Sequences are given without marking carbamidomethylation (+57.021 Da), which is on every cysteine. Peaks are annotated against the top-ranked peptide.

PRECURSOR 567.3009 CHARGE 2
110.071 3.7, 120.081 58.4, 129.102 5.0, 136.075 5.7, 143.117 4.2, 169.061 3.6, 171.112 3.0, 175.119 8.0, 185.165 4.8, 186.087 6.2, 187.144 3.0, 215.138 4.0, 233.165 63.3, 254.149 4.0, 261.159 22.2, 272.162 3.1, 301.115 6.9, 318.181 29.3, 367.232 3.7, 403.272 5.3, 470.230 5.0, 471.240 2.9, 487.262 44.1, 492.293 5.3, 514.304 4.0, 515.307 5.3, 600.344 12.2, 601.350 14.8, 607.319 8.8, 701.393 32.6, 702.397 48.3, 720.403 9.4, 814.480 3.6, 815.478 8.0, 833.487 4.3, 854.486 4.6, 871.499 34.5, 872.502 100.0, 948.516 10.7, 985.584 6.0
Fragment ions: 175.12 is y1+ +R, 492.29 is y4+ +GFI, 607.32 is y5+ +D, 720.40 is y6+ +I, 833.49 is y7+ +L, 948.52 is y8+ +D, 186.09 is b2+ +GQ, 301.12 is b3+ +D, 702.40 is y6-H2O+, 815.48 is y7-H2O+, 169.06 is b2-NH3+, 120.08 is immonium F
Putative peptide: GQDLIDGFIR (99%)
Modifications: none | Calculated monoisotopic mass: 1132.5877 Da | Error: -0.4 ppm | Explained intensity: 29% | Backbone bonds with an ion: 6 of 9 | Residues the ladder does not order: G1-Q2, G7-I9
Looks chimeric with: FLGLTIPTNR/2 at m/z 566.33, with 261.16 is b2+, 318.18 is b3+, 487.26 is y4+, 600.34 is y5+, 701.39 is y6+, 814.48 is y7+, 871.50 is y8+

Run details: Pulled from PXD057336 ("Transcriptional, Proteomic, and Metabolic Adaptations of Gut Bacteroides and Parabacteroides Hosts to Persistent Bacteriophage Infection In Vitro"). The sample was digested using trypsin. The peptide ions were fragmented by HCD; the mass spectrometer was Orbitrap Exploris 480.